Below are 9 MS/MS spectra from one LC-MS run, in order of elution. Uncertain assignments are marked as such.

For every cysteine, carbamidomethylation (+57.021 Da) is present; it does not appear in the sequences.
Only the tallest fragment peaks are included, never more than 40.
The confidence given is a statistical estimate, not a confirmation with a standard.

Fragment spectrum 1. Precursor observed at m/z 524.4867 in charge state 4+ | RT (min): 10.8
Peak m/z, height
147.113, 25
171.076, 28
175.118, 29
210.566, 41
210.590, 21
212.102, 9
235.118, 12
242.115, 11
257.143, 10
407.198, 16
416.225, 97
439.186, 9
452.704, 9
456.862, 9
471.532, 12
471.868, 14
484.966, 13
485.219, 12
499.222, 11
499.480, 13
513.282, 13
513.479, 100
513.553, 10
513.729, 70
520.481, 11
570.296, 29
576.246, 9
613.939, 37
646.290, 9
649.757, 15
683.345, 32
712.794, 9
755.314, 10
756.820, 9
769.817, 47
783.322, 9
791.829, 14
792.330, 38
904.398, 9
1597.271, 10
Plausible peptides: none found
Observed mass: 2093.918 Da

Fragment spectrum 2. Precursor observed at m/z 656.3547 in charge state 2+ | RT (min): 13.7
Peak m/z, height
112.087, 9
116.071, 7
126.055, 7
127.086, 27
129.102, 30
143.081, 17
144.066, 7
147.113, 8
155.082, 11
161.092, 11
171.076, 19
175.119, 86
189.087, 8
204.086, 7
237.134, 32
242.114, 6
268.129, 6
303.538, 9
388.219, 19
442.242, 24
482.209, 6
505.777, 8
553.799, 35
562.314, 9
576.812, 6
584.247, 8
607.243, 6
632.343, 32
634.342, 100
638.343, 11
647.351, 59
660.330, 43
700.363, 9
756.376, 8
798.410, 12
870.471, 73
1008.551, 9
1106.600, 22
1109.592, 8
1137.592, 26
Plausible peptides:
#1 STPRPTGTPLER	90%
Matched intensity: 49%
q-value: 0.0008
From protein: Target of Nesh-SH3 (ABI3BP, Q7Z7G0)
Taxon: Homo sapiens
Observed mass: 1310.695 Da
What each peak is:
175.12 → y1
870.47 → y8
562.31 → y10++
189.09 → b2
442.24 → b4
798.41 → b8
1008.55 → b10
1137.59 → b11
1106.60 → y10-NH3
553.80 → y10-NH3++
171.08 → b2-H2O
268.13 → b3-H2O
161.09 → a2
1109.59 → a11
647.35 → prec-H2O++
112.09 → Imm-R-NH3

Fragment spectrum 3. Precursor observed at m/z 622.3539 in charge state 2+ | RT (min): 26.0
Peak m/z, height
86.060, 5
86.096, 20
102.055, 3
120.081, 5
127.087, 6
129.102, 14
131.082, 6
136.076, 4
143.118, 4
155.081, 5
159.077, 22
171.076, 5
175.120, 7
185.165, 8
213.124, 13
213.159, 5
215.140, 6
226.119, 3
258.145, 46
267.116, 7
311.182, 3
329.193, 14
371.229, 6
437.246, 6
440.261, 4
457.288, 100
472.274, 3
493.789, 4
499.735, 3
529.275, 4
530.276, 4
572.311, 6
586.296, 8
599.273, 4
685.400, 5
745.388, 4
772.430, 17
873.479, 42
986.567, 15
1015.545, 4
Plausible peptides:
#1 SAVITSLDPGRK	99%
Matched intensity: 77%
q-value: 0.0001
From protein: Tenascin-X (TNXB, P22105)
Taxon: Homo sapiens
Observed mass: 1242.693 Da
What each peak is:
457.29 → y4
572.31 → y5
685.40 → y6
772.43 → y7
873.48 → y8
437.25 → y8++
986.57 → y9
493.79 → y9++
159.08 → b2
258.15 → b3
371.23 → b4
472.27 → b5
129.10 → y1-H2O
440.26 → y4-NH3
131.08 → a2
127.09 → int(PG-CO)
155.08 → int(PG)
185.17 → int(VI-CO)
213.16 → int(VI)
215.14 → int(IT)
311.18 → int(PGR)
86.10 → Imm-L/I

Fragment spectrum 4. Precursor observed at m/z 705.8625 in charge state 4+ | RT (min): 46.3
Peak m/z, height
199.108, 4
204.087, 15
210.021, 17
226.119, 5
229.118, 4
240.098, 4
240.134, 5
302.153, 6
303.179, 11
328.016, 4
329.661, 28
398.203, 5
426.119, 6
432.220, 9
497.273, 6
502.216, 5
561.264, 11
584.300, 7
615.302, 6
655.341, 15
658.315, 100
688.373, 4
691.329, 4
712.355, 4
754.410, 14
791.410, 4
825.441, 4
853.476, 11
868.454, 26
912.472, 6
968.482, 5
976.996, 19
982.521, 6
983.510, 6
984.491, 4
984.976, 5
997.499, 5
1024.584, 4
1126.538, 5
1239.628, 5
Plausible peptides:
#1 KEPTQAVVEEQVLDKEEPLPEEQR	99%
Matched intensity: 77%
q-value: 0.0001
From protein: Band 4.1-like protein 2 (EPB41L2, O43491)
Taxon: Homo sapiens
Observed mass: 2819.421 Da
What each peak is:
303.18 → y2
432.22 → y3
561.26 → y4
658.32 → y5
329.66 → y5++
868.45 → y7
997.50 → y8
1126.54 → y9
791.41 → y13++
984.49 → y16++
584.30 → b5
655.34 → b6
754.41 → b7
853.48 → b8
982.52 → b9
1239.63 → b11
912.47 → b16++
977.00 → b17++
240.13 → b2-H2O
968.48 → b17-NH3++
199.11 → int(PT)
229.12 → int(VE)
398.20 → int(PTQA)
497.27 → int(PTQAV)
502.22 → int(DKEE)

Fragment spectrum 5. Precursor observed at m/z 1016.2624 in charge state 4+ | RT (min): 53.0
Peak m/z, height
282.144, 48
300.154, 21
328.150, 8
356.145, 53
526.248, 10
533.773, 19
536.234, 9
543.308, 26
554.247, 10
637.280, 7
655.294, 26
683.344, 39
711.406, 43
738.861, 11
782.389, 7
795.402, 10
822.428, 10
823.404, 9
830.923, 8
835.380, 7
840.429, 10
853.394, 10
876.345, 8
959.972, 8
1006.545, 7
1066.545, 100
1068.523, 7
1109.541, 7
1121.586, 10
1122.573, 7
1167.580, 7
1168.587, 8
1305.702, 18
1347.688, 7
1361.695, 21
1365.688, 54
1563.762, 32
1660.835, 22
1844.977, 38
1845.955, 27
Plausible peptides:
#1 LAPTTPEKPAPTTPEELAPTTPEEPTPTTPEEPAPTTPK	90%
Matched intensity: 82%
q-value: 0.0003
From protein: Proteoglycan 4 (PRG4, Q92954)
Taxon: Homo sapiens
Observed mass: 4061.020 Da
What each peak is:
543.31 → y5
711.41 → y7
1066.55 → y10
533.77 → y10++
1167.58 → y11
1365.69 → y13
683.34 → y13++
1563.76 → y15
782.39 → y15++
959.97 → y18++
1109.54 → y21++
1006.55 → b10
1305.70 → b13
1660.84 → b16
830.92 → b16++
1844.98 → b18
822.43 → y8-H2O
823.40 → y8-NH3
1347.69 → y13-H2O
282.14 → int(PTT-H2O)
300.15 → int(PTT)
328.15 → int(TPE)
356.15 → int(PEE)
526.25 → int(PTTPE)
554.25 → int(PEEPT)
655.29 → int(PTTPEE)
1168.59 → y11 13C

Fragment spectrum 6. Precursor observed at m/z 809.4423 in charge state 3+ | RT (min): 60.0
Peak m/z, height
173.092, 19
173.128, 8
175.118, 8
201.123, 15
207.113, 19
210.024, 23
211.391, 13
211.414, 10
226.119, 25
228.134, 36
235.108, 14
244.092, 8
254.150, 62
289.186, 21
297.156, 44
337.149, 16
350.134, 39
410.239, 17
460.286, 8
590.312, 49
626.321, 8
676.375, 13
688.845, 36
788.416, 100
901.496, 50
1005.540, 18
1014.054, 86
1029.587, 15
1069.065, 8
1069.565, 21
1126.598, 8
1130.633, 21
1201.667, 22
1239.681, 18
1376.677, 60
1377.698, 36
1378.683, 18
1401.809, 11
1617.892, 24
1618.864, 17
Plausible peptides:
#1 ATVQPQAITDSLATKLPTPTGSTK	90%
Matched intensity: 63%
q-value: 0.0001
From protein: Versican core protein (VCAN, P13611)
Taxon: Homo sapiens
Observed mass: 2425.305 Da
What each peak is:
590.31 → y6
788.42 → y8
901.50 → y9
1029.59 → y10
1130.63 → y11
1201.67 → y12
1401.81 → y14
1617.89 → y16
1014.05 → y20++
173.09 → b2
1005.54 → y20-NH3++
1069.07 → y21-H2O++
1069.57 → y21-NH3++
254.15 → b3-H2O
173.13 → int(TV-CO)
201.12 → int(TV)
226.12 → int(QP)
228.13 → int(VQ)
297.16 → int(PQA)
410.24 → int(PQAI)

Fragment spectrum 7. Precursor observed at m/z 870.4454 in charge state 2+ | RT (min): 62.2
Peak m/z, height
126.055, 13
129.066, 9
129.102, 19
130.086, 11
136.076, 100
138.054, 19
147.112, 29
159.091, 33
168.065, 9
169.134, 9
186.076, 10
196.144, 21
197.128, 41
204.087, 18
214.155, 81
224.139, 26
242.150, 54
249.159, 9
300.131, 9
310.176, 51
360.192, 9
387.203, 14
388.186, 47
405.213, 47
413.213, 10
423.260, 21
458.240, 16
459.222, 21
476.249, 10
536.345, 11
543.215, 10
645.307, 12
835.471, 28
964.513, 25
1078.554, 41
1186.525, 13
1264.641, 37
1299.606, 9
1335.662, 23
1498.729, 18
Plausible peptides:
#1 QLYAWNEGNQIIYK	99%
Matched intensity: 82%
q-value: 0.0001
From protein: Olfactomedin-like protein 1 (OLFML1, Q6UWY5)
Taxon: Homo sapiens
Observed mass: 1738.876 Da
What each peak is:
147.11 → y1
310.18 → y2
423.26 → y3
536.35 → y4
835.47 → y7
964.51 → y8
1078.55 → y9
1264.64 → y10
1335.66 → y11
1498.73 → y12
242.15 → b2
405.21 → b3
476.25 → b4
129.10 → y1-H2O
130.09 → y1-NH3
224.14 → b2-H2O
387.20 → b3-H2O
388.19 → b3-NH3
458.24 → b4-H2O
459.22 → b4-NH3
645.31 → b5-NH3
1186.53 → b10-H2O
1299.61 → b11-H2O
214.16 → a2
300.13 → int(GNQ)
413.21 → int(GNQI)
136.08 → Imm-Y
159.09 → Imm-W

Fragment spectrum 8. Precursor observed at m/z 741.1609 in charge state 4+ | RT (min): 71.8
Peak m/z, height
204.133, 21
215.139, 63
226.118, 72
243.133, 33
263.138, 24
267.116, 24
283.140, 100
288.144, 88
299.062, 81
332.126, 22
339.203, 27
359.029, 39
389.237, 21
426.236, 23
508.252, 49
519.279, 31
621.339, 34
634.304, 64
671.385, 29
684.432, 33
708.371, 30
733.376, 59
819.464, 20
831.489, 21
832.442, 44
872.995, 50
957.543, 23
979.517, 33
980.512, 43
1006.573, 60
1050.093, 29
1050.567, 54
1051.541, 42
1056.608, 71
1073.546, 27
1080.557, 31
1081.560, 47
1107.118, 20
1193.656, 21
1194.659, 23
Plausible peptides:
#1 LEPGQPQLSPGISTIHLHPQFPVVIEK	90%
Matched intensity: 42%
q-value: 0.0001
From protein: Latent-transforming growth factor beta-binding protein 1 (LTBP1, Q14766)
Taxon: Homo sapiens
Observed mass: 2960.614 Da
What each peak is:
389.24 → y3
684.43 → y6
831.49 → y7
1056.61 → y9
1193.66 → y10
873.00 → y15++
1006.57 → y18++
671.39 → y18+++
1050.09 → y19++
243.13 → b2
215.14 → a2
283.14 → int(PGQ)
339.20 → int(PQL)
426.24 → int(PQLS)
508.25 → int(PGQPQ)
621.34 → int(PGQPQL)
1194.66 → y10 13C

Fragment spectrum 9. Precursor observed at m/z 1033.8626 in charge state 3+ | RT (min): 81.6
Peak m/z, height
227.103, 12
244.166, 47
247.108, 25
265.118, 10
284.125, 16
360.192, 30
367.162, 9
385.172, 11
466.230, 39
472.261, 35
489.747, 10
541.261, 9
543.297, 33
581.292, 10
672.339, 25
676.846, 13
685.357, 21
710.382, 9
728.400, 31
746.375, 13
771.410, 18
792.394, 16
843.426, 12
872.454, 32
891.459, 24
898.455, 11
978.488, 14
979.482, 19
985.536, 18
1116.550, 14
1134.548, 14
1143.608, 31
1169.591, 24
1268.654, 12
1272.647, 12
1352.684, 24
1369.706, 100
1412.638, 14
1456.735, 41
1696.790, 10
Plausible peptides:
#1 YTLPPGVDPTQVSSSLSPEGTLTVEAPMPK picked at isotope +1	90%
Matched intensity: 78%
Observed mass: 3098.566 Da (M+1 peak)
What each peak is:
244.17 → y2
472.26 → y4
543.30 → y5
672.34 → y6
771.41 → y7
872.45 → y8
985.54 → y9
1143.61 → y11
1272.65 → y12
1369.71 → y13
685.36 → y13++
1456.74 → y14
265.12 → b2
728.40 → b7
843.43 → b8
1169.59 → b11
1268.65 → b12
1352.68 → y13-NH3
676.85 → y13-NH3++
247.11 → b2-H2O
360.19 → b3-H2O
710.38 → b7-H2O
227.10 → int(PE)
284.13 → int(PEG)
385.17 → int(PEGT)
466.23 → int(PPGVD)

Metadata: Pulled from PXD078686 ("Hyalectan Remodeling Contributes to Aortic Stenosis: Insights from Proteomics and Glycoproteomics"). Sample organism: Homo sapiens. Human aortic valve leaflets from heart transplant donors (controls) and from patients with calcific aortic valve disease, the latter split into noncalcified and calcified regions, were profiled by extracellular matrix proteomics to study hyalectan remodelling. This dataset holds the guanidine hydrochloride (core matrisome) extracts. The sample: material: aortic valve leaflet; extract: 4 M guanidine hydrochloride extract (core matrisome), deglycosylated. enzyme=trypsin. The fragmentation method was HCD, and the measurements were made on Q Exactive HF.